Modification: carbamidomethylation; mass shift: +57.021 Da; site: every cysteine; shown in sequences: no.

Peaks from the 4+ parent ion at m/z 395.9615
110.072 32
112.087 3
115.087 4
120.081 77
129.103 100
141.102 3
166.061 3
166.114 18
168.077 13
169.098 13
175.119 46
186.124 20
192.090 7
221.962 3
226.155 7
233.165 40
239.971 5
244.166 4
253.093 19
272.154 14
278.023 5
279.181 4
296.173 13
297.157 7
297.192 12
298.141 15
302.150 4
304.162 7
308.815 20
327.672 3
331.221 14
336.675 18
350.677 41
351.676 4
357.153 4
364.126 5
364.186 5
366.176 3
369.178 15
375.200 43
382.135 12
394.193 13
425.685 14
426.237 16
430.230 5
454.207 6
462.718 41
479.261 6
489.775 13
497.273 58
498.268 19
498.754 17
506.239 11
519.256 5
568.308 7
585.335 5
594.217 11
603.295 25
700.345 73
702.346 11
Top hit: KPAEAAQGKPPMAER
Reliability: 0.99
Precursor neutral mass: 1579.817 Da
Ion assignments: Imm-R-NH3 at 112.09, y1 at 175.12, b2 at 226.16, b3-H2O at 279.18, b3 at 297.19, int PAE at 298.14, y5^2+ at 302.15, y2 at 304.16, y6^2+ at 350.68, int PAEA at 369.18, y3 at 375.20, b4 at 426.24, b5-H2O at 479.26, b10^2+ at 489.78, b5 at 497.27, y9-NH3^2+ at 498.75, y4 at 506.24, b6 at 568.31, y5 at 603.30, y6 at 700.35

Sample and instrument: The origin of the sample is Paracoccus denitrificans PD1222. Conditions of this sample: strain: PD1222; material: cells; time: mid-exponential phase; extract: SDS lysate, tryptic peptides (SP3). The protease here was trypsin. Instrument | Q Exactive.